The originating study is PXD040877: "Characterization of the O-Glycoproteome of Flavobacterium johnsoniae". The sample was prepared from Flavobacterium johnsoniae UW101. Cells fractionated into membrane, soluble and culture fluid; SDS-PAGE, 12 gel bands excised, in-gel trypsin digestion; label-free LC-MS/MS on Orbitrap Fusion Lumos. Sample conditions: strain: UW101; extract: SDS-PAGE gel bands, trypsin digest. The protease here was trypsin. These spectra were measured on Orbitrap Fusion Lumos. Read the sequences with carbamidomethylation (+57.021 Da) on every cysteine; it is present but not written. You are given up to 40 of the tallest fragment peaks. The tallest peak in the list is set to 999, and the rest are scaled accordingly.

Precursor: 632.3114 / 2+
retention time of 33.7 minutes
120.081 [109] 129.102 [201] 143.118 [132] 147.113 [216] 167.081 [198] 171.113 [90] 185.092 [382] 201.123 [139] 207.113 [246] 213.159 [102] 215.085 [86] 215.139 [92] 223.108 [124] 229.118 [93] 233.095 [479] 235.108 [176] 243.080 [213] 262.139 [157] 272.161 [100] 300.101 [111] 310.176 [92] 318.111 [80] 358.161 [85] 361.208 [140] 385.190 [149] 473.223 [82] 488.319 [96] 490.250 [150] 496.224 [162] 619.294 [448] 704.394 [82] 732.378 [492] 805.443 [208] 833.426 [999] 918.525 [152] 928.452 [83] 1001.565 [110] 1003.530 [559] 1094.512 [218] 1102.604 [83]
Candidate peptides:
#1 EMGLTIEEVDK	0.99
Modified residues: none
Formula: C53H90N12O21S
Theoretical neutral mass: 1262.6064 Da
Precursor mass error: +1.4 ppm
Share of listed intensity explained: 64%
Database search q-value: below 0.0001
Organism: Flavobacterium johnsoniae
Precursor neutral mass: 1262.608 Da
Order taken from the database: E1-M2
Assigned peaks: y1 147.11, y2 262.14, y3 361.21, y4 490.25, y5 619.29, y6 732.38, y7 833.43, y9 1003.53, b3 318.11, y1-H2O 129.10, y4-NH3 473.22, b2-H2O 243.08, b3-H2O 300.10, a2 233.10, int. GL-CO 143.12, int. GL 171.11, int. EV-CO 201.12, int. LT 215.14, int. EV 229.12, int. GLT 272.16, int. EEV 358.16